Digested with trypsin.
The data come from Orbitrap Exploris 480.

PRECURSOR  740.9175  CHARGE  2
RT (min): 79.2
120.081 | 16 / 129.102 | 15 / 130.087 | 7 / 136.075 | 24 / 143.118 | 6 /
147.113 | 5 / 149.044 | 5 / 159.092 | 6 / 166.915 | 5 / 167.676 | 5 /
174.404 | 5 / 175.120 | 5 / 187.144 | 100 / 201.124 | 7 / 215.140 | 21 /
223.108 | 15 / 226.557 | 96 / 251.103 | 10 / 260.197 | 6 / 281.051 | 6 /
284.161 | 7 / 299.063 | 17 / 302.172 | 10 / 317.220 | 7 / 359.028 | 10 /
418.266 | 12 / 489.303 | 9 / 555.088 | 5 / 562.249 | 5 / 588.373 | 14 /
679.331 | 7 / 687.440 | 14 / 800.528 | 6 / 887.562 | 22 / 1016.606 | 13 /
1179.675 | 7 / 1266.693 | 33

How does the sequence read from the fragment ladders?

The 2+ precursor ion, m/z 740.9175, has neutral mass 1479.820 Da.

y ladder (C-terminus first), start = water + proton (19.018):
y1 147.113: +128.095 = K
y2 260.197: +113.084 = L/I
y3 317.220: +57.023 = G
y4 418.266: +101.046 = T
y5 489.303: +71.037 = A
y6 588.373: +99.070 = V
y7 687.440: +99.067 = V
y8 800.528: +113.088 = L/I
y9 887.562: +87.034 = S
y10 1016.606: +129.044 = E
y11 1179.675: +163.069 = Y
y12 1266.693: +87.018 = S
The gap from the last y ion to the whole peptide (MH+) is 214.13, which corresponds to possibly L/I + T (order not shown)

With a proton (1.007) as the starting point, the b ladder from the N-terminus reads:
b2 215.140: +214.133 = possibly L/I + T (order not shown)
b3 302.172: +87.032 = S

So far the sequence reads [gap 214.133]SYESLVVATGLK, with masses in place of the unread parts. Leu and Ile weigh the same, so both are written L.

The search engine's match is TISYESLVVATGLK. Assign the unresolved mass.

- TI: calculated 214.132, observed 214.133
Peptide mass: 1479.818 Da (calculated).

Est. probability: 0.99
Explained peaks: y1-H2O at 129.102, y1-NH3 at 130.087, immonium Y at 136.075, y1 at 147.113, a2 at 187.144, int. IS at 201.124, b2 at 215.140, int. SY-CO at 223.108, int. SY at 251.103, y2 at 260.197, b3-H2O at 284.161, b3 at 302.172, y3 at 317.220, y4 at 418.266, y5 at 489.303, y6 at 588.373, y7 at 687.440, y8 at 800.528, y9 at 887.562, y10 at 1016.606, y11 at 1179.675, y12 at 1266.693